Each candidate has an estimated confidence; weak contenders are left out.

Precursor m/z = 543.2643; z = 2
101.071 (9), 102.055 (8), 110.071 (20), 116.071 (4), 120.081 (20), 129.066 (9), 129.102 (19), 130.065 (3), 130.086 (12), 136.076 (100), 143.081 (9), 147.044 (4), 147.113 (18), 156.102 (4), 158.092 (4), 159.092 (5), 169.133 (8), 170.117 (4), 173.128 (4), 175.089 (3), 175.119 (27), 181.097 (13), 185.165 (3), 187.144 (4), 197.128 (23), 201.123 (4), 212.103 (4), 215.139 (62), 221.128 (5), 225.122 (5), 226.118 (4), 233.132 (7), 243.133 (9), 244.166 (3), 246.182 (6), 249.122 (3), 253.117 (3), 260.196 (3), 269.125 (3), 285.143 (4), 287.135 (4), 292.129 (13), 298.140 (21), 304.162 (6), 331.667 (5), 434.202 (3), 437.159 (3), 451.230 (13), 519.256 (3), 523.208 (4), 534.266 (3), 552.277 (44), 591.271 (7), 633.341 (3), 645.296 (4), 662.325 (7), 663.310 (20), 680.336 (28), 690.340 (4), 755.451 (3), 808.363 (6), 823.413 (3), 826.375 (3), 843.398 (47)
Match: EIYQTFER
ID confidence: 0.99
Elemental formula: C49H72N12O16 | Error: -4.5 ppm | Share of listed intensity explained: 62% | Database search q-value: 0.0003 | Protein: Nucleolar MIF4G domain-containing protein 1 homolog (CG9004, Q9W020) | Stretches of unproven order: E1-I2
Annotation: immonium Y 136.076, a(2) 215.139, y(6) 843.398, y(4) 552.277, y(5) 680.336, y(1) 175.119, immonium F 120.081, y(5)-NH3 663.310, y(3) 451.230, internal-YQ 292.129, immonium Q 101.071, b(2) 243.133, a(1) 102.055, y(5)-H2O 662.325, y(2) 304.162, y(5)-H2O++ 331.667, internal-TF-CO 221.128, b(2)-H2O 225.122, y(1)-NH3 158.092, y(2)-NH3 287.135, internal-TF 249.122, y(6)-NH3 826.375, y(4)-H2O 534.266, y(3)-NH3 434.202

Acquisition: Organism of origin: Drosophila melanogaster. Proteolytic enzyme: trypsin. The peptide ions were fragmented by HCD; the mass spectrometer was Q Exactive.